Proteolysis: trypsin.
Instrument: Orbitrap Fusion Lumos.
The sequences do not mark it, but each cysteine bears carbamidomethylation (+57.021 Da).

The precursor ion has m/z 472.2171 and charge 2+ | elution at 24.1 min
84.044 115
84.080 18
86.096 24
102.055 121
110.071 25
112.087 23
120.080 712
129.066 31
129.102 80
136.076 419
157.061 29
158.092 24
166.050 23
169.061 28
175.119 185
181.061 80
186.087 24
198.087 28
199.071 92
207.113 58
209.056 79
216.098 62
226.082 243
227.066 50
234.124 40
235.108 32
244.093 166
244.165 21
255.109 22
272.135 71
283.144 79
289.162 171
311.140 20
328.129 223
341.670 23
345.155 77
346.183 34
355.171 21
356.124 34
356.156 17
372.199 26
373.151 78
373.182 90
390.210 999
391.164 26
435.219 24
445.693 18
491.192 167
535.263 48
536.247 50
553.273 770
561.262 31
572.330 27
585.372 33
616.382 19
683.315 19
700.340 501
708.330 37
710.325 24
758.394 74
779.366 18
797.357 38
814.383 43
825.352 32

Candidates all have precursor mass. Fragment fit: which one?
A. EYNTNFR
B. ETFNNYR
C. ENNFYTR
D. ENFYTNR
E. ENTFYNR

D, ENFYTNR.

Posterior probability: 99%
Explained peaks:
y1	175.12
y2	289.16
y3	390.21
y4	553.27
y5	700.34
y6	814.38
b2	244.09
b3	391.16
y1-NH3	158.09
y2-NH3	272.14
y3-H2O	372.20
y3-NH3	373.18
y4-H2O	535.26
y4-NH3	536.25
y5-NH3	683.32
y5-H2O(2+)	341.67
y6-NH3	797.36
b2-H2O	226.08
b2-NH3	227.07
b3-H2O	373.15
a1	102.06
a2	216.10
int(FY-CO)	283.14
int(FY)	311.14
immonium E-H2O	84.04
immonium R-NH3	112.09
immonium F	120.08
immonium Y	136.08